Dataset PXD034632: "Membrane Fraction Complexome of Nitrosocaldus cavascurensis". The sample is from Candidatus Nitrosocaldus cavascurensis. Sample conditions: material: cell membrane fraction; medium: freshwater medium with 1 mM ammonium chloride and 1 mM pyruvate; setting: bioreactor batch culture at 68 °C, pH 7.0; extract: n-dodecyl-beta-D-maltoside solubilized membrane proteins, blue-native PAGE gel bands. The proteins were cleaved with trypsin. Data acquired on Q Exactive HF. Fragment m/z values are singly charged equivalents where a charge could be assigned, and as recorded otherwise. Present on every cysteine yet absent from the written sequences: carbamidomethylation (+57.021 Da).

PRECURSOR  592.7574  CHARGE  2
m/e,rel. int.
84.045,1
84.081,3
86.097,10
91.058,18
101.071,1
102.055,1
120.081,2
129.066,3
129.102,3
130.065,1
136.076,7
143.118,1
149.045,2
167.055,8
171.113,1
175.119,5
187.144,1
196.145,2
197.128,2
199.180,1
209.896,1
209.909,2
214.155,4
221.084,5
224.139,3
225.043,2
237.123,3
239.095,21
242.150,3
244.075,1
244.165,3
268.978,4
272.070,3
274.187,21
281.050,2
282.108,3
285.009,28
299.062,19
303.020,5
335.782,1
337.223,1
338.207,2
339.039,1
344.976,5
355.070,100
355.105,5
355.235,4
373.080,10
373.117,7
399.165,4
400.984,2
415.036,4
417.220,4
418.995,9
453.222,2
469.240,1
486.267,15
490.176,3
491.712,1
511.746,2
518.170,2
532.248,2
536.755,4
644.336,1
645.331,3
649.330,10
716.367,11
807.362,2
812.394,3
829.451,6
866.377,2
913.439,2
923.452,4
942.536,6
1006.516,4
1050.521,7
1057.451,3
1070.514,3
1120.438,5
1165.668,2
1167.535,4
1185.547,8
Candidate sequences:
  [Gln->pyro-Glu]-QCTYYPDVR [99%]
Mods: cyclisation to pyroglutamate on the N-terminus
Elemental formula: C52H73N13O17S
Error: +2.9 ppm
Intensity explained: 17%
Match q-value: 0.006
Annotation:
- 175.119: y1
- 274.187: y2
- 486.267: y4
- 649.330: y5
- 812.394: y6
- 913.439: y7
- 272.070: b2
- 373.117: b3
- 469.240: y4-NH3
- 355.105: b3-H2O
- 518.170: b4-H2O
- 84.045: a1
- 244.075: a2
- 101.071: Q immonium
- 136.076: Y immonium